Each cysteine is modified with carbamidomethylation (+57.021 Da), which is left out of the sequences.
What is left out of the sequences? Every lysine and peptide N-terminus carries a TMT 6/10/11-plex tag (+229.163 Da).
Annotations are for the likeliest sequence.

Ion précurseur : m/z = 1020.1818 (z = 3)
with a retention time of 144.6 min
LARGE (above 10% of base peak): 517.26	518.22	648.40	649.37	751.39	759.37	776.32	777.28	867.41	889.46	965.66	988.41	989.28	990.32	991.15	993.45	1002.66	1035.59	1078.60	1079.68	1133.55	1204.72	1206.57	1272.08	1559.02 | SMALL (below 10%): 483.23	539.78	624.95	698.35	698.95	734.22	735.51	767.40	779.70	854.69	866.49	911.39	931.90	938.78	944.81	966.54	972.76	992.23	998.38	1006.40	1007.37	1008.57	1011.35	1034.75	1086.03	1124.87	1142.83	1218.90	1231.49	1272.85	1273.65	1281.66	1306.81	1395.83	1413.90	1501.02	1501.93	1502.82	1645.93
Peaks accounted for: 517.26 -> y5, 648.40 -> y6, 776.32 -> y7, 889.46 -> y8, 990.32 -> y9, 1204.72 -> y11, 1501.93 -> y14, 751.39 -> y14 2+, 1645.93 -> y16, 767.40 -> b5, 866.49 -> b6, 965.66 -> b7, 1078.60 -> b8, 1413.90 -> b11, 1501.02 -> b12, 1086.03 -> b19 2+, 1206.57 -> b21 2+, 1272.08 -> b22 2+, 759.37 -> y7-NH3, 1395.83 -> b11-H2O, 1133.55 -> b20-H2O 2+, 518.22 -> y5 isotope, 649.37 -> y6 isotope, 777.28 -> y7 isotope, 966.54 -> b7 isotope, 1079.68 -> b8 isotope, 1502.82 -> y14 isotope
Call: SEYGTVVLSTFSGPEADVTIQMPGTSR
ID confidence: 0.99
Chemical formula: C130[13C]4H213N32[15N]O46S
Calculated mass: 3057.5168 Da
Matched intensity: 59%
Bond coverage: 13 of 26
From protein: Adhesin domain-containing protein (PAPYR_2021, A0ABQ8USE1)
Position in protein: 266-292
Precursor neutral mass: 3057.524 Da
Order not fixed by the main ion series: S1-T5, S9-F11, P14-A16, D17-V18, P23-R27

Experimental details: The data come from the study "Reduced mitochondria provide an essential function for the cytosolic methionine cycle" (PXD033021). The sample derives from Paratrimastix pyriformis. Sample details: material: cells; tmt channels: differential centrifugation subcellular fractions (LOPIT). Protease: trypsin. Data were collected with CID fragmentation on Orbitrap Fusion. Fragment m/z values are accurate only to about 0.5.